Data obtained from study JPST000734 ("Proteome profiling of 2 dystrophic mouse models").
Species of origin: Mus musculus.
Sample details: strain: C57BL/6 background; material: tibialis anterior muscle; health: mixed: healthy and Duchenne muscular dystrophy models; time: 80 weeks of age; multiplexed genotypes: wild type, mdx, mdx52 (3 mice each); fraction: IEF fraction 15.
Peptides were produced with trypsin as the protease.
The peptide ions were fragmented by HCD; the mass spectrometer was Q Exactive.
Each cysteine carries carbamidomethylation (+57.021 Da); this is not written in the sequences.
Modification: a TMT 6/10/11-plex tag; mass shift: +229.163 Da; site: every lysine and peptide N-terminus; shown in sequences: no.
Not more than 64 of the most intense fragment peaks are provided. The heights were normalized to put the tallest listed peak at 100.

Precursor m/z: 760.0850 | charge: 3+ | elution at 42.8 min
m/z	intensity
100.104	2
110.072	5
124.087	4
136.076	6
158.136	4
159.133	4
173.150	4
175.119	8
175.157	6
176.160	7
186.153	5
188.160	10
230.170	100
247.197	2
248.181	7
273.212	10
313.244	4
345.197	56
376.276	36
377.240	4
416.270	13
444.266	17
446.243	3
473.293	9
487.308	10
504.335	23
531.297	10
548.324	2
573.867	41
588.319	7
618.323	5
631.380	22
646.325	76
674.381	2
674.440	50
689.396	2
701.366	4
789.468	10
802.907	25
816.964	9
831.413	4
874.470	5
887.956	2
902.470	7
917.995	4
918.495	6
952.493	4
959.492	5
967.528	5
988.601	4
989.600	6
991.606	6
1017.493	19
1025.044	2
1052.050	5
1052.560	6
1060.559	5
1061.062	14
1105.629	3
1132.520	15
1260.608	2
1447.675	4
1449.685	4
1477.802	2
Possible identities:
1. DVSDIE(+14.02)DDKDGIQK (confidence 85%)
PTMs: methylation on E6
Elemental formula: C89[13C]12H167N20[15N]3O35
Explained intensity: 76%
Backbone bonds with an ion: 12 of 13
Protein: Hexokinase-2 (Hk2, O08528)
Taxon: Mus musculus
Stretches of unproven order: I5-E6
Peaks accounted for: intact tag at 230.170 | b1+ at 345.197 | y1+ at 376.276 | a2+ at 416.270 | b2+ at 444.266 | DK internal at 473.293 | y2-NH3+ at 487.308 | y2+ at 504.335 | b3+ at 531.297 | y6++ at 573.867 | DDK internal at 588.319 | y7++ at 631.380 | b4+ at 646.325 | y4+ at 674.440 | y5+ at 789.468 | b10++ at 802.907 | y10++ at 816.964 | b11++ at 831.413 | y11++ at 874.470 | b12++ at 887.956 | b6+ at 902.470 | y12++ at 917.995 | y12++ isotope at 918.495 | y13++ at 967.528 | b7+ at 1017.493 | b8+ at 1132.520